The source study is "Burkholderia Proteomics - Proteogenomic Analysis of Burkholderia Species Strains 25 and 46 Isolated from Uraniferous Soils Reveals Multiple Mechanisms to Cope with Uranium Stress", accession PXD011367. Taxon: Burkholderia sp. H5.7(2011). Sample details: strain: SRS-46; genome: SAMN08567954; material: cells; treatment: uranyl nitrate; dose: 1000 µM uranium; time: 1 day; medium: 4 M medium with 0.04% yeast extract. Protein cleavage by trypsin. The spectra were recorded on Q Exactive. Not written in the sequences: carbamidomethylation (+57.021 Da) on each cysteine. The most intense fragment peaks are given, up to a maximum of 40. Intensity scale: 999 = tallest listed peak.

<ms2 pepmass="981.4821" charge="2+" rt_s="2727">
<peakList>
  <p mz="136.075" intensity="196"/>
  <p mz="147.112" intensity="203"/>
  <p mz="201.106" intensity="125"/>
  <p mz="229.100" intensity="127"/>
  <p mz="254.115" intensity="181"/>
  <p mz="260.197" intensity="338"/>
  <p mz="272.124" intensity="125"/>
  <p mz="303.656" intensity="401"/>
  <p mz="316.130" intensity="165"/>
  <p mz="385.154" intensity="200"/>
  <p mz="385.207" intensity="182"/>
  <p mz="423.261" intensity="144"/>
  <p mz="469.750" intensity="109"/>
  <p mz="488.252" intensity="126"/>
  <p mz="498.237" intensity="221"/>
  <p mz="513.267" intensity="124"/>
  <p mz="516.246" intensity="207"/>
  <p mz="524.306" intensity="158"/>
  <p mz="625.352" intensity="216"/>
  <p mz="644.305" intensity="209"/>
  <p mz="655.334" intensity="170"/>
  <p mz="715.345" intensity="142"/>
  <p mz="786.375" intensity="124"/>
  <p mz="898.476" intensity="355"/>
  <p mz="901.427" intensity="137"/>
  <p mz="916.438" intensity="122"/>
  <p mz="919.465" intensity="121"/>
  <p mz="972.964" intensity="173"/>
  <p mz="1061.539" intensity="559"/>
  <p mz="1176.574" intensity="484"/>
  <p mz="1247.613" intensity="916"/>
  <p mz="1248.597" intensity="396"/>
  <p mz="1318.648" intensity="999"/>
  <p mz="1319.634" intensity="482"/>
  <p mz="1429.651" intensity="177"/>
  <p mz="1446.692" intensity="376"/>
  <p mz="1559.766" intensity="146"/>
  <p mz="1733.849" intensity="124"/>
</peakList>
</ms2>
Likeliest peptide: MPSSLQAADYSSVTTYLK
How sure: high, 99%
PTMs: none
Mass error: +2.3 ppm
Matched intensity: 77%
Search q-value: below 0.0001
Measured neutral mass: 1960.950 Da
Marked peaks:
  136.075 imm Y
  147.112 y1
  201.106 a2
  229.100 b2
  254.115 int(PSS-18)
  260.197 y2
  272.124 int(PSS)
  316.130 b3
  385.154 b4-18
  385.207 int(PSSL)
  423.261 y3
  488.252 a5
  498.237 b5-18
  513.267 int(PSSLQ)
  516.246 b5
  524.306 y4
  625.352 y5
  644.305 b6
  715.345 b7
  786.375 b8
  898.476 y8
  972.964 p-17^2
  1061.539 y9
  1176.574 y10
  1247.613 y11
  1318.648 y12
  1446.692 y13
  1733.849 y16